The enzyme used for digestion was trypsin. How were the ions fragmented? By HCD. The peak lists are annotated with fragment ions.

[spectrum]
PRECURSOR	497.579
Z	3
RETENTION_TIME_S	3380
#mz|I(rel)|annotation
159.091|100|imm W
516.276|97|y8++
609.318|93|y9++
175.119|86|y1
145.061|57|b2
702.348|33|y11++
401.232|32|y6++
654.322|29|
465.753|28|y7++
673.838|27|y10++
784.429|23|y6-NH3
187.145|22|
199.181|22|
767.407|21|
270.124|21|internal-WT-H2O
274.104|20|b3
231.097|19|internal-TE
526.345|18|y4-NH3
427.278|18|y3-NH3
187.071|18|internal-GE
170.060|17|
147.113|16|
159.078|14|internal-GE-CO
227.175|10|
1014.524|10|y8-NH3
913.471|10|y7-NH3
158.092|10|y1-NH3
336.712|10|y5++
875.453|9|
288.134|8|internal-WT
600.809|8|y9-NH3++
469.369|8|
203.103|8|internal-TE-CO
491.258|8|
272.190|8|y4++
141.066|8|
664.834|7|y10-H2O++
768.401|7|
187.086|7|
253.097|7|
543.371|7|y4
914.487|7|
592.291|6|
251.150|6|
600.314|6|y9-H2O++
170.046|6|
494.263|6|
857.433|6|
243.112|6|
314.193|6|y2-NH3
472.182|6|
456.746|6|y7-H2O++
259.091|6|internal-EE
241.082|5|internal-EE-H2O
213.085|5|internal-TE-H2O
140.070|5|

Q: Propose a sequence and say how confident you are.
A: SGEWTEEEVLRR 0.99

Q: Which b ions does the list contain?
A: b2 and b3.

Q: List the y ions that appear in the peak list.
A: y1, y4, y5, y6, y7, y8, y9, y10 and y11.

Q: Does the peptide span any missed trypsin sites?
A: Yes; the enzyme missed 1, after R11.

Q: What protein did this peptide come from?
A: EF-hand domain-containing protein (A0A9L0RI54), residues 275 to 286 (not unique: other genes encoding it, 2).